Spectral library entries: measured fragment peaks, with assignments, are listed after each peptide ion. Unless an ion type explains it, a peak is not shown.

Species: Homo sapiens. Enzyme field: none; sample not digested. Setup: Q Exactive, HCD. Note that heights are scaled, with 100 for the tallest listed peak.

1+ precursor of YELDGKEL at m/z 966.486
84.081 40 K-NH3 immonium
86.097 51 L/I immonium
132.102 10 y1
136.076 22 Y immonium
243.133 28 y2-H2O
265.118 11 a2
293.113 69 b2
301.151 34 DGK internal
315.169 13 GKE internal
389.242 24 y3
406.197 18 b3
414.237 24 LDGK internal
430.194 13 DGKE internal
446.261 67 y4
521.225 47 b4
543.281 23 y5-H2O
561.287 29 y5
578.246 19 b5
674.373 41 y6
688.330 21 b6-H2O
706.340 55 b6
807.386 10 a7
817.374 38 b7-H2O
835.383 100 b7
948.473 41 precursor-H2O
Est. probability: 90%